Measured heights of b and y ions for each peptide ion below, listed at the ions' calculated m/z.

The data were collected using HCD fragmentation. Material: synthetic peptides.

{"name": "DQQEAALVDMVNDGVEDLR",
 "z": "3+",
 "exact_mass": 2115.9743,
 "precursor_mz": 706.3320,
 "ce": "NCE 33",
 "mz": [175.119, 244.093, 288.203, 372.151, 403.230, 501.194, 532.273, 572.231, 643.268, 688.362, 756.352, 803.389, 855.421, 917.432, 1016.501, 1147.541, 1262.568],
 "rel": [43, 9, 83, 11, 9, 10, 24, 14, 34, 53, 36, 25, 17, 100, 31, 12, 14],
 "annotation": ["y1", "b2", "y2", "b3", "y3", "b4", "y4", "b5", "b6", "y6", "b7", "y7", "b8", "y8", "y9", "y10", "y11"]}

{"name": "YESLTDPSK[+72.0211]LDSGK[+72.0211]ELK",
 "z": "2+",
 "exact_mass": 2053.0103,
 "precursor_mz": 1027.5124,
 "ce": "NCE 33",
 "mz": [147.113, 260.197, 293.113, 380.145, 589.356, 646.377, 673.364, 733.409, 848.436, 961.520, 1161.636, 1248.668, 1345.721, 1460.748, 1561.796],
 "rel": [7, 8, 48, 33, 6, 10, 19, 32, 25, 19, 9, 15, 100, 18, 17],
 "annotation": ["y1", "y2", "b2", "b3", "y4", "y5", "y11++", "y6", "y7", "y8", "y9", "y10", "y11", "y12", "y13"]}

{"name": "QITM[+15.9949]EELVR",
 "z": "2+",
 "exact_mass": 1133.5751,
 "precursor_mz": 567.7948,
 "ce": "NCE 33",
 "mz": [175.119, 242.150, 274.187, 343.198, 387.271, 396.700, 447.223, 516.314, 645.357, 792.392, 893.440, 1006.524],
 "rel": [85, 25, 27, 6, 36, 12, 18, 46, 74, 47, 100, 8],
 "annotation": ["y1", "b2", "y2", "b3", "y3", "y6++", "y7++", "y4", "y5", "y6", "y7", "y8"]}

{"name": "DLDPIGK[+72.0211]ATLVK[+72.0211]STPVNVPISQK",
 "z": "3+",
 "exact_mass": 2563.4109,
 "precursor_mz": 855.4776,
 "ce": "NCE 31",
 "mz": [147.113, 229.118, 275.171, 344.145, 362.203, 441.198, 475.287, 491.290, 541.814, 554.282, 572.340, 611.304, 671.409, 698.390, 785.452, 811.420, 877.507, 882.457, 884.520, 981.573, 1082.620, 1096.589, 1169.652, 1195.657, 1369.769],
 "rel": [12, 46, 9, 7, 52, 12, 5, 23, 44, 3, 97, 8, 5, 3, 31, 9, 4, 13, 8, 100, 13, 17, 48, 17, 4],
 "annotation": ["y1", "b2", "y2", "b3", "y3", "b4", "y4", "y9++", "y10++", "b5", "y5", "b6", "y6", "b12++", "y7", "b7", "y16++", "b8", "y8", "y9", "y10", "b10", "y11", "b11", "y12"]}

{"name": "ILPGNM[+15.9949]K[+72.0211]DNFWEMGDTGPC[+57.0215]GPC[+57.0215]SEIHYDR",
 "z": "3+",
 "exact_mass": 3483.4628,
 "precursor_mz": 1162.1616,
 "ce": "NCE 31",
 "mz": [175.119, 227.108, 227.175, 290.146, 295.638, 453.209, 460.217, 590.268, 617.269, 703.352, 832.395, 842.444, 882.359, 957.471, 969.424, 1133.951, 1218.582, 1233.532, 1264.507, 1283.529, 1393.562, 1495.596, 1552.618, 1664.745],
 "rel": [100, 5, 33, 39, 14, 47, 57, 81, 27, 28, 11, 12, 58, 5, 6, 6, 11, 11, 7, 7, 7, 12, 27, 9],
 "annotation": ["y1", "y3++", "b2", "y2", "y4++", "y3", "y7++", "y4", "y10++", "y5", "y6", "b7", "y15++", "b8", "b16++", "y19++", "b10", "y10", "y21++", "b22++", "y11", "y24++", "y25++", "b13"]}

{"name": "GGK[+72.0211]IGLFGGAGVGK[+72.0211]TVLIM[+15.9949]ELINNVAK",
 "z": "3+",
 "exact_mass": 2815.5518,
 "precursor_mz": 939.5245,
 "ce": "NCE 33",
 "mz": [115.050, 147.113, 216.134, 218.150, 315.166, 317.218, 428.250, 431.261, 485.272, 524.279, 545.304, 598.356, 658.388, 745.424, 771.472, 837.479, 859.467, 900.515, 930.504, 1047.550, 1086.594, 1143.616, 1160.634, 1273.718, 1351.762, 1372.787, 1473.834, 1543.848, 1730.972],
 "rel": [3, 12, 4, 15, 100, 10, 12, 19, 17, 8, 29, 15, 26, 14, 14, 3, 5, 16, 6, 32, 7, 4, 28, 23, 18, 7, 11, 4, 8],
 "annotation": ["b2", "y1", "y4++", "y2", "b3", "y3", "b4", "y4", "b5", "y9++", "y5", "b6", "y6", "b7", "y7", "y14++", "b9", "y8", "b10", "y9", "b12", "b13", "y10", "y11", "y25++", "y12", "y13", "b16", "y15"]}

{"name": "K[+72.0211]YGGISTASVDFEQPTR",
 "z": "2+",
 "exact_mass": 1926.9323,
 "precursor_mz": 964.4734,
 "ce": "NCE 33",
 "mz": [175.119, 276.167, 364.187, 373.219, 421.208, 469.235, 478.230, 501.278, 591.314, 630.321, 678.346, 777.389, 779.393, 850.430, 892.416, 937.463, 991.484, 1078.516, 1149.553, 1250.601, 1337.633, 1450.717, 1507.739, 1564.760, 1727.823],
 "rel": [9, 1, 18, 25, 20, 1, 25, 21, 8, 6, 1, 39, 1, 1, 28, 1, 14, 42, 40, 35, 100, 13, 15, 63, 8],
 "annotation": ["y1", "y2", "b2", "y3", "b3", "b9++", "b4", "y4", "b5", "y5", "b6", "y6", "b7", "b8", "y7", "b9", "y8", "y9", "y10", "y11", "y12", "y13", "y14", "y15", "y16"]}

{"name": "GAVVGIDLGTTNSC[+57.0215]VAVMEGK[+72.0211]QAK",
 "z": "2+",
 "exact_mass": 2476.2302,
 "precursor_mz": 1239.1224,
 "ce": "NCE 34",
 "mz": [147.113, 218.150, 228.134, 327.203, 346.208, 384.224, 497.308, 546.325, 603.346, 612.335, 732.389, 863.429, 962.498, 1033.535, 1132.603, 1752.825],
 "rel": [17, 14, 95, 26, 24, 36, 12, 22, 80, 14, 49, 100, 33, 56, 14, 12],
 "annotation": ["y1", "y2", "b3", "b4", "y3", "b5", "b6", "y4", "y5", "b7", "y6", "y7", "y8", "y9", "y10", "y16"]}

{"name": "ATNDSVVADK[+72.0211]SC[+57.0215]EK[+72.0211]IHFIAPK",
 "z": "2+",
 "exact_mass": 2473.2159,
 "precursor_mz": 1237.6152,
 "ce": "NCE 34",
 "mz": [147.113, 173.092, 244.166, 315.203, 402.162, 428.287, 489.194, 575.355, 588.262, 712.414, 825.498, 1025.614, 1116.036],
 "rel": [27, 10, 100, 79, 55, 28, 41, 35, 26, 77, 23, 13, 14],
 "annotation": ["y1", "b2", "y2", "y3", "b4", "y4", "b5", "y5", "b6", "y6", "y7", "y8", "b19++"]}

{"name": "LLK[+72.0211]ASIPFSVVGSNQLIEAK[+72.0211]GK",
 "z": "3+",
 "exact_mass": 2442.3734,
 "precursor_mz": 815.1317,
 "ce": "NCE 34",
 "mz": [147.113, 204.134, 227.175, 398.252, 404.250, 427.292, 471.787, 475.287, 498.329, 515.303, 585.361, 604.330, 658.364, 698.445, 717.414, 795.497, 830.498, 958.557, 1072.600, 1159.632, 1216.653, 1315.722, 1485.831, 1501.822],
 "rel": [16, 48, 11, 26, 49, 59, 3, 53, 35, 8, 28, 82, 5, 72, 77, 4, 51, 14, 17, 28, 100, 45, 4, 7],
 "annotation": ["y1", "y2", "b2", "b7++", "y3", "b3", "b8++", "y4", "b4", "b9++", "b5", "y5", "y12++", "b6", "y6", "b7", "y7", "y8", "y9", "y10", "y11", "y12", "b14", "y14"]}